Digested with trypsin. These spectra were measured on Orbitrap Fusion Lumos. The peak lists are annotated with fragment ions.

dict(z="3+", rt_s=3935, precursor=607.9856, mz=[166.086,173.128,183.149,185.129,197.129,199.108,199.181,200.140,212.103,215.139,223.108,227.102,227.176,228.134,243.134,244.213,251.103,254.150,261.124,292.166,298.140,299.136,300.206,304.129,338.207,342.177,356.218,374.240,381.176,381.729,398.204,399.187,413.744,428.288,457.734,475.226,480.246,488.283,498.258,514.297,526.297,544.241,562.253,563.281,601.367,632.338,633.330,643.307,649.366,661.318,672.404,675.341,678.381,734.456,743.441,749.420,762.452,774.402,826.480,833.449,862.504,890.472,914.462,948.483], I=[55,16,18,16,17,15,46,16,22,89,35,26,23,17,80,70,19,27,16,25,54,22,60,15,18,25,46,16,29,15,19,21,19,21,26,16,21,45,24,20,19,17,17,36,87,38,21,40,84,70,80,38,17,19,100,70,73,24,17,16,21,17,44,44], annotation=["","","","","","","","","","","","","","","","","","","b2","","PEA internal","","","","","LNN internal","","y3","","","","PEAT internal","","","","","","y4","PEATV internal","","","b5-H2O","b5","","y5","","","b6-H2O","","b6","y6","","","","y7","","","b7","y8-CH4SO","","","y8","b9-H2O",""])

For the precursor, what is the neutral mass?
1820.935 Da = 3 × (m/z − 1.00728).

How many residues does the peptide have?
Peptide length = 17 residues.

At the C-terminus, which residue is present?
Lysine, K.

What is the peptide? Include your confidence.
YPEATVIGTM[Oxidation]AALNNIK
ID confidence: confident

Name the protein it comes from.
Type A flavoprotein, putative (EHI_096710, B1N2F9), residues 97 to 113.

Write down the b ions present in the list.
b2, b5, b6 and b7.

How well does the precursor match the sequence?
Calculation gives m/z 607.9854, hence an error of +0.4 ppm.